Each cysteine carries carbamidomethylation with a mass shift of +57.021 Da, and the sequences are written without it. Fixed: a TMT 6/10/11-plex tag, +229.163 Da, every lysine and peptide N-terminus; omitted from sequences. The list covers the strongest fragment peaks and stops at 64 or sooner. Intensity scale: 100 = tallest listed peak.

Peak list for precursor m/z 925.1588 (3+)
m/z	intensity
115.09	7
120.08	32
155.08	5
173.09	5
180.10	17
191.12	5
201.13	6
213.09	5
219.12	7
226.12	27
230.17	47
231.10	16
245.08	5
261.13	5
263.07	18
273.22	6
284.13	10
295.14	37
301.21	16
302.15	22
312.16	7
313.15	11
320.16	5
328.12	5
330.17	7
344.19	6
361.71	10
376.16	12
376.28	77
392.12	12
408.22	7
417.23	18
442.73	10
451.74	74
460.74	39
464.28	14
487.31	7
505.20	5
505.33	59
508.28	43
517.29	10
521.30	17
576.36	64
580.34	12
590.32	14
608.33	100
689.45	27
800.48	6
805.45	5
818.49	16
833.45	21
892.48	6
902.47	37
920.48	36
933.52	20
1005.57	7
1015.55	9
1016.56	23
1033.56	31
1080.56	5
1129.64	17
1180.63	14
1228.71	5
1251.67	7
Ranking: {"AYGSPQSLFATEVLM[Oxidation]DELAEK": 0.99}
Modified residues: oxidation on M15; Monoisotopic mass: 2772.4297 Da; Precursor error: +8.9 ppm; Intensity explained: 79%; Precursor neutral mass: 2772.455 Da
Explained peaks:
- 120.08: imm. F
- 155.08: internal AT-H2O
- 173.09: internal AT
- 191.12: internal FA-CO
- 201.13: internal SL
- 213.09: internal TE-H2O
- 219.12: internal FA
- 226.12: internal PQ
- 230.17: intact tag
- 231.10: internal TE
- 245.08: internal DE
- 261.13: internal LM[Oxidation]
- 263.07: internal M[Oxidation]D
- 273.22: a1
- 295.14: internal SPQ-H2O
- 301.21: b1
- 302.15: internal FAT-H2O
- 312.16: internal TEV-H2O
- 313.15: internal SPQ
- 320.16: internal FAT
- 330.17: internal TEV
- 376.16: internal LM[Oxidation]D
- 376.28: y1
- 392.12: internal M[Oxidation]DE
- 464.28: b2
- 487.31: y2-H2O
- 505.20: internal LM[Oxidation]DE
- 505.33: y2
- 521.30: b3
- 576.36: y3
- 580.34: a4
- 590.32: b4-H2O
- 608.33: b4
- 689.45: y4
- 800.48: y5-H2O
- 805.45: a6
- 818.49: y5
- 833.45: b6
- 892.48: a7
- 902.47: b7-H2O
- 920.48: b7
- 933.52: y6
- 1005.57: a8
- 1015.55: b8-H2O
- 1016.56: y7-CH4SO
- 1033.56: b8
- 1080.56: y7
- 1129.64: y8-CH4SO
- 1180.63: b9
- 1228.71: y9-CH4SO
- 1251.67: b10

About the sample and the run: Sample from Desulfitobacterium hafniense DCB-2. Recorded for this sample: strain: DCB-2; material: cells; extract: OFF-Gel peptide fraction; fraction: 01. Peptides were generated by digestion with trypsin. Fragmentation: HCD; instrument: Orbitrap Fusion Lumos.